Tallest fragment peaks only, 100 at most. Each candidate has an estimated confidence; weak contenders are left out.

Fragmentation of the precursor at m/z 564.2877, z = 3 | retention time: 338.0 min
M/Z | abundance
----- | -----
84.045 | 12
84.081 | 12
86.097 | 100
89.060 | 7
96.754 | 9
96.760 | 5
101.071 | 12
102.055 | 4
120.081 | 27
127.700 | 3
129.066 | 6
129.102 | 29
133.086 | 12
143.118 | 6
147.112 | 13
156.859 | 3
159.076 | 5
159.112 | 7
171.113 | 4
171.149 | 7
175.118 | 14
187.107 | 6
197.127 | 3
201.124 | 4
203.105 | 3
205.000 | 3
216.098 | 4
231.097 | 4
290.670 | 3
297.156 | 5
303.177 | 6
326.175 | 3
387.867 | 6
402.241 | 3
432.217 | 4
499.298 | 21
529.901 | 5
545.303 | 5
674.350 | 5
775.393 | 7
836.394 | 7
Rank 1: ETIKDDTITEIEQR
Assignment confidence: confident, 99%
Next best: n/a
Mass error: -0.5 ppm; Share of listed intensity explained: 46%; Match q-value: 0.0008; Protein match: Cell division control protein 73 C-terminal domain-containing protein (TRIADDRAFT_53180, B3RNI8); Location: 202-215; Neutral mass: 1689.841 Da; Residues the ladder does not order: E1-T2, I3-I8
What each peak is:
mz,ion
86.097,immonium L/I
175.118,y1
101.071,immonium Q
84.045,immonium E-H2O
84.081,immonium K-NH3
775.393,y6
303.177,y2
545.303,y4
674.350,y5
102.055,a1
432.217,y3
231.097,b2
203.105,a2

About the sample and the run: The material is from Trichoplax sp. H2. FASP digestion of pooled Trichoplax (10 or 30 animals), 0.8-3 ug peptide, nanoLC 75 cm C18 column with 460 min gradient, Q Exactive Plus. Recorded for this sample: material: whole animals. The digest was prepared with trypsin. MS2 fragmentation method: HCD.